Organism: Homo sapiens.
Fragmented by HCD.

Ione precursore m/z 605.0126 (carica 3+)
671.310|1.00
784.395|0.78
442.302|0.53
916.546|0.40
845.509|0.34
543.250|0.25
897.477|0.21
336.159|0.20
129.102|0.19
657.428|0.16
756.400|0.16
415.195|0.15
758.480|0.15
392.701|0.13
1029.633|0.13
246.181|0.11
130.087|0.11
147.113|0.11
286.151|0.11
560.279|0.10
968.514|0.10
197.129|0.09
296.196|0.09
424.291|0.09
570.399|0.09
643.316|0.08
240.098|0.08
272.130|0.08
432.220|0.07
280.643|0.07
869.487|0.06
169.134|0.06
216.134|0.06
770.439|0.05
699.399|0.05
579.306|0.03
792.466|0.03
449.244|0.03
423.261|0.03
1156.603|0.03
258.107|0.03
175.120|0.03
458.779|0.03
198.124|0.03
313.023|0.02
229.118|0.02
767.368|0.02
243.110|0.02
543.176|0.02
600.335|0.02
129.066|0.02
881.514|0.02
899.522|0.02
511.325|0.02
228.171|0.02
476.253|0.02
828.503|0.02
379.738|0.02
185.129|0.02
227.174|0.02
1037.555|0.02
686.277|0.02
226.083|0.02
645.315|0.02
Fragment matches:
147.113 y(1) +K
246.181 y(2) +V
442.302 y(4) +PV
570.399 y(5) +K
657.428 y(6) +S
758.480 y(7) +T
379.738 y(7)²⁺
845.509 y(8) +S
423.261 y(8)²⁺
916.546 y(9) +A
458.779 y(9)²⁺
1029.633 y(10) +L
286.151 b(2) +RE
415.195 b(3) +E
543.250 b(4) +Q
272.130 b(4)²⁺
671.310 b(5) +Q
336.159 b(5)²⁺
784.395 b(6) +L
392.701 b(6)²⁺
897.477 b(7) +L
449.244 b(7)²⁺
968.514 b(8) +A
1156.603 b(10) +ST
129.102 y(1)-H2O
130.087 y(1)-NH3
228.171 y(2)-H2O
424.291 y(4)-H2O
899.522 y(9)-NH3
767.368 b(6)-NH3
476.253 b(8)-NH3²⁺
643.316 a(5)
756.400 a(6)
869.487 a(7)
169.134 PV-CO internal
185.129 LA internal
197.129 PV internal
198.124 SK-H2O internal
216.134 SK internal
227.174 LL internal
240.098 EQ-H2O internal
258.107 EQ internal
296.196 PVV internal
ID: REEQQLLASTSKPVVK
Match probability: 99%
Elemental formula: C78H137N23O26
Precursor mass error: +3.0 ppm
Share of listed intensity explained: 90%
Cleavages seen: 13 of 15
Species: Homo sapiens
Precursor neutral mass: 1812.016 Da